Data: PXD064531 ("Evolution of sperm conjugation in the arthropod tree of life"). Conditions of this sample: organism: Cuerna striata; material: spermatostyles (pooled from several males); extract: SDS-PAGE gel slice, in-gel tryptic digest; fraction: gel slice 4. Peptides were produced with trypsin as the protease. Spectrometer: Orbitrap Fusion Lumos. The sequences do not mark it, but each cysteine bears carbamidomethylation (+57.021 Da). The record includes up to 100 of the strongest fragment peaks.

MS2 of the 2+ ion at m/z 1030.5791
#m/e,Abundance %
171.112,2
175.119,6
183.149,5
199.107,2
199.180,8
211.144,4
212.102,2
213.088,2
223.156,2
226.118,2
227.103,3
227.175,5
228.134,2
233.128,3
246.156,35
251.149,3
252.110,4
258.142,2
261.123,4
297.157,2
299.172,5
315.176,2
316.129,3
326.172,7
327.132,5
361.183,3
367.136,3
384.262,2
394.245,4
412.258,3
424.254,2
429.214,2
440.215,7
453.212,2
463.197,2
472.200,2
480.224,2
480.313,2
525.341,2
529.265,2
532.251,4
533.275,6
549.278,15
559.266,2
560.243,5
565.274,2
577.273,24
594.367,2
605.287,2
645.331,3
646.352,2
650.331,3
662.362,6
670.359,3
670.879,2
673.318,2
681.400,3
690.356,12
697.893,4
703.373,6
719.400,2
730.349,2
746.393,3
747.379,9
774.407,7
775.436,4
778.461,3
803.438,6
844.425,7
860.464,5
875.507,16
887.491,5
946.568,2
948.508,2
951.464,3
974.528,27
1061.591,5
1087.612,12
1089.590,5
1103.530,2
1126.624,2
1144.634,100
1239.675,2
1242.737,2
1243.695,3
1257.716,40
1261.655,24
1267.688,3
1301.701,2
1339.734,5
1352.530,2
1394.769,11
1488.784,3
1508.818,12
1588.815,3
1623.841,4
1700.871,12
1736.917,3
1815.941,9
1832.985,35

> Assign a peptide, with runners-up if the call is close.
IIPIDNHIGISIAGLTADAR (99%)

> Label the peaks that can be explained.
internal IG 171.11 | y1 175.12 | internal IP-CO 183.15 | a2 199.18 | internal IP 211.14 | internal HI-CO 223.16 | b2 227.18 | y2 246.16 | internal HI 251.15 | internal NH 252.11 | internal GIS 258.14 | internal PID 326.17 | y3 361.18 | internal DNH 367.14 | internal PIDN 440.22 | y5 533.28 | internal PIDNH 577.27 | y6 646.35 | b13-NH3(2+) 670.88 | internal PIDNHI 690.36 | y14(2+) 697.89 | y7 703.37 | y15-NH3(2+) 746.39 | y8 774.41 | b7 803.44 | y17-NH3(2+) 860.46 | y9 887.49 | y10 974.53 | y11 1087.61 | y12-H2O 1126.62 | y12 1144.63 | y13 1257.72 | y14 1394.77 | y15 1508.82 | y16 1623.84 | y17 1736.92

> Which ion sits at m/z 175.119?
For m/z 175.119, the assignment is y1: the last residue (R), charge 1+.

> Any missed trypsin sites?
Zero missed sites.

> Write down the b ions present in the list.
b2 and b7.